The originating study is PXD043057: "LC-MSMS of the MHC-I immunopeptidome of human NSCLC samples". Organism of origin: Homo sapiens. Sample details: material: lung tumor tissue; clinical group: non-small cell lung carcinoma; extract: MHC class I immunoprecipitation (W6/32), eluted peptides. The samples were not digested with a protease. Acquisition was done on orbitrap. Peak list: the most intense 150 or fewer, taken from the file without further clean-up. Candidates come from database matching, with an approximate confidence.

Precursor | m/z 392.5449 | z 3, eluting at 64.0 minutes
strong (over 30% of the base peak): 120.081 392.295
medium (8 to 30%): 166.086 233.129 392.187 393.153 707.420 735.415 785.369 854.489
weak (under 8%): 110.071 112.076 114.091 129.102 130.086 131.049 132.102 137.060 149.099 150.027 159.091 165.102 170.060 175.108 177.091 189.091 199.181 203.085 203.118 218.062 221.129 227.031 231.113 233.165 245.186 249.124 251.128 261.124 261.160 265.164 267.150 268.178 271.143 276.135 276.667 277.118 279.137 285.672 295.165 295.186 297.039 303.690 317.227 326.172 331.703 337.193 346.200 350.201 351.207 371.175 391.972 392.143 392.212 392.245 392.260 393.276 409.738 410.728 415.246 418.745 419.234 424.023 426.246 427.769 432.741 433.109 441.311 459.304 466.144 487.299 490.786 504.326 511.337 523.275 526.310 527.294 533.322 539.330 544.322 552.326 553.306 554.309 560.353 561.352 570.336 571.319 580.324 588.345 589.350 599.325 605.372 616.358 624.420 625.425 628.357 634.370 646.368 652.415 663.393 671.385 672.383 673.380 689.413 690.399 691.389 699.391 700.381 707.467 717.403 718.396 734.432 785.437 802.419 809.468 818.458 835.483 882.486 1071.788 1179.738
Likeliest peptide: KRTTTFFQF
Certainty: probable
Could also be: none
Modified residues: none
Chemical formula: C56H82N14O14
Monoisotopic mass: 1174.6135 Da
Error: -0.5 ppm
Backbone bonds with an ion: 5 of 8
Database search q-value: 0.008
Measured neutral mass: 1174.613 Da
Order not shown by the fragments: K1-T4
Peak labels:
120.08: imm F
166.09: y1
221.13: internal-TF-CO
231.11: internal-TF-H2O
249.12: internal-TF
268.18: b2-NH3
276.14: y2-H2O
277.12: y2-NH3
285.67: b5-H2O++
432.74: b7-H2O++
459.30: a4
487.30: b4
560.35: a5
561.35: a5 iso1
570.34: b5-H2O
571.32: b5-NH3
588.35: b5
589.35: b5 iso1
707.42: a6
717.40: b6-H2O
718.40: b6-NH3
735.42: b6
854.49: a7
882.49: b7